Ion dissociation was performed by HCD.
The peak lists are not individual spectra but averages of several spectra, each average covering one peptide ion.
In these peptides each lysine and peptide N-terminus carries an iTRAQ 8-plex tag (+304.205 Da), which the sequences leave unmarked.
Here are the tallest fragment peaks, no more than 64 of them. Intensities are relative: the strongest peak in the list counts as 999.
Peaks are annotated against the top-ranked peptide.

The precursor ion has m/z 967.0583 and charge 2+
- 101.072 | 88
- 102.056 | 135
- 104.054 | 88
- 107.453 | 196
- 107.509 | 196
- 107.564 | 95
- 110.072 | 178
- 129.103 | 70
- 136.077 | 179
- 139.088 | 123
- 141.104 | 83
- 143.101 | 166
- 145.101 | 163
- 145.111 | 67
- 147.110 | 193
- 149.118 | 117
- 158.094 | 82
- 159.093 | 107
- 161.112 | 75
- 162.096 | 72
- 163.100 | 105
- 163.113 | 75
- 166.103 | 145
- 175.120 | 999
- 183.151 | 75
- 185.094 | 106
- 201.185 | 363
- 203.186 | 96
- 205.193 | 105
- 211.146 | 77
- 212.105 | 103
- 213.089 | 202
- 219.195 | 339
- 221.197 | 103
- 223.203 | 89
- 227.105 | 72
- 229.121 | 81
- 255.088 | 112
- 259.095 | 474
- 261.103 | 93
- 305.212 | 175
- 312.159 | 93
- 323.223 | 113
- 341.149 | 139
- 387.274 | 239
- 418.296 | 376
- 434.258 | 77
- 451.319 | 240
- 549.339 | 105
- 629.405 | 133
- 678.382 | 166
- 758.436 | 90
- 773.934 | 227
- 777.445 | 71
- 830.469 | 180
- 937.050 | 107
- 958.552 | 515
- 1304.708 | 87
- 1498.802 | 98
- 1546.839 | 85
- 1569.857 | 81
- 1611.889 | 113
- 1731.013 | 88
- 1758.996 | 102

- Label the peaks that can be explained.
  175.120: y1 +R, 387.274: y3 +LV, 629.405: y5 +LE, 758.436: y6 +E, 418.296: b1 +L, 549.339: b2 +M, 678.382: b3 +E, 777.445: b4 +V, 1304.708: b8, 1546.839: b10 +LE, 773.934: b10++, 830.469: b11++ +L, 1758.996: b12 +V, 158.094: y1-NH3, 1498.802: y12-NH3, 1731.013: a12, 958.552: prec-NH3++, 102.056: imm. E, 104.054: imm. M, 305.212: intact tag

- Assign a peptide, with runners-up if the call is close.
  LMEVIREELELVR (almost certain, 99%)